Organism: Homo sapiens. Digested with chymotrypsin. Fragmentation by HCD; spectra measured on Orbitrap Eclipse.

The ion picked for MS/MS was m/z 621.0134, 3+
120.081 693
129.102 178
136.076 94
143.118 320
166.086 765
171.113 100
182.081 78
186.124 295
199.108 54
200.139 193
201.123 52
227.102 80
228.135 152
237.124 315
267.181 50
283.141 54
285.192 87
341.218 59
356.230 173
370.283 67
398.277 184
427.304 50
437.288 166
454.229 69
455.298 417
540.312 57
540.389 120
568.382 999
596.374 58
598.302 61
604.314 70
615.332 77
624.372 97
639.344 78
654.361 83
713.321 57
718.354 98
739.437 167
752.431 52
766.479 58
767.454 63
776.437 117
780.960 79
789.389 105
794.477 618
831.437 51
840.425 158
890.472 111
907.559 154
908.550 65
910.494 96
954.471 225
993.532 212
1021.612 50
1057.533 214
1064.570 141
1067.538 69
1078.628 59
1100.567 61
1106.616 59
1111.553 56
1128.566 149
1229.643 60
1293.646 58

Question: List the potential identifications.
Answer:
  AVGKVIPELNGKLTGM(ox)AF	very high

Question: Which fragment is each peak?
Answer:
  568.382 b6
  166.086 y1
  120.081 imm. F
  794.477 b8
  455.298 b5
  143.118 a2
  237.124 y2
  186.124 internal GK
  954.471 y9
  200.139 a3
  398.277 internal GKVI
  356.230 b4
  739.437 b15²⁺
  437.288 b5-H2O
  840.425 y8
  907.559 b9
  228.135 b3
  540.389 a6
  890.472 y9-CH4SO
  171.113 b2
  285.192 internal VGK
  227.102 internal PE
  639.344 internal PELNGK
  615.332 p-NH3³⁺
  454.229 internal PELN
  1078.628 b11
  766.479 a8
  1293.646 y12
  199.108 internal PE-CO
  427.304 a5
  1021.612 b10